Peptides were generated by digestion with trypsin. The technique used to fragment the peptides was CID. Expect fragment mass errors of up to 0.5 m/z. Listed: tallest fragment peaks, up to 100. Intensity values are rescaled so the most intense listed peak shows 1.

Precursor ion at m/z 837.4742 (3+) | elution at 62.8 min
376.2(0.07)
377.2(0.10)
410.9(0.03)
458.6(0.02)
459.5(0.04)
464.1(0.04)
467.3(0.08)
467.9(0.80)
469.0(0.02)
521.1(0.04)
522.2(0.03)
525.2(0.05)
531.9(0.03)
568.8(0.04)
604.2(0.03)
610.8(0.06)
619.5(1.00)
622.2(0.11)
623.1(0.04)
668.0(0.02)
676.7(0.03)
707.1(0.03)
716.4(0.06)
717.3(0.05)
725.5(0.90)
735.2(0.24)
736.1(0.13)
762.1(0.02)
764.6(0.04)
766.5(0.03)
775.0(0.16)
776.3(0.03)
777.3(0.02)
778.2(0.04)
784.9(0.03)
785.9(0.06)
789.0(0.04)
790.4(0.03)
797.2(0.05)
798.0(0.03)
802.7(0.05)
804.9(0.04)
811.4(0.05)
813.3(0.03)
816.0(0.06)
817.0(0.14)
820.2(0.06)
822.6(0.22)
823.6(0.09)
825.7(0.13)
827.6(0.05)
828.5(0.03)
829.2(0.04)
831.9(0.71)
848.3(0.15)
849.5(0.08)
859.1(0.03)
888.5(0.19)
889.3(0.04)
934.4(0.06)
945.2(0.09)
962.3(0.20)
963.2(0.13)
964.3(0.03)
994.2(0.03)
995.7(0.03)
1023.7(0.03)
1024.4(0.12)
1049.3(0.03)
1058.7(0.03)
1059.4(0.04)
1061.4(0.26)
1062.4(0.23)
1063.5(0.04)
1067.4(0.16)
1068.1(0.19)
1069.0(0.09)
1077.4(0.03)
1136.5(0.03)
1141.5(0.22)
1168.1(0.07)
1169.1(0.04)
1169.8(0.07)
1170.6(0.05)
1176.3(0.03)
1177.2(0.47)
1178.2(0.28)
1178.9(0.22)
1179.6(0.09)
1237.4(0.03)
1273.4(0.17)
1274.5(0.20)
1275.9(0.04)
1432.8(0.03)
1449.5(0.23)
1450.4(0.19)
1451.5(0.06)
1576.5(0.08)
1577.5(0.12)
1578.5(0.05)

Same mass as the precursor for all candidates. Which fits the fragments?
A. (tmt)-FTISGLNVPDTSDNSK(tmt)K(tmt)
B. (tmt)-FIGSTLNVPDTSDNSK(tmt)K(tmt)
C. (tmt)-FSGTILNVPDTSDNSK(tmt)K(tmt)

Best fit: C
b and y ions matched: 26 for A, 26 for B and 32 for C.

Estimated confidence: almost certain, 99%
Ion assignments: [(376.2, "y1"), (464.1, "b2"), (467.9, "y4++"), (521.1, "b3"), (604.2, "b4-H2O"), (619.5, "y7++"), (622.2, "b4"), (623.1, "b4 isotope"), (676.7, "y8++"), (725.5, "y9++"), (735.2, "b5"), (736.1, "b5 isotope"), (775.0, "y10++"), (831.9, "y11++"), (848.3, "b6"), (888.5, "y12++"), (934.4, "y4"), (945.2, "y13++ or b7-NH3"), (962.3, "b7"), (963.2, "b7 isotope"), (1024.4, "y15++"), (1049.3, "y5"), (1061.4, "b8"), (1067.4, "y16++"), (1068.1, "b16++"), (1136.5, "y6"), (1141.5, "b9-NH3"), (1237.4, "y7"), (1273.4, "b10"), (1449.5, "y9"), (1450.4, "y9 isotope"), (1576.5, "b13")]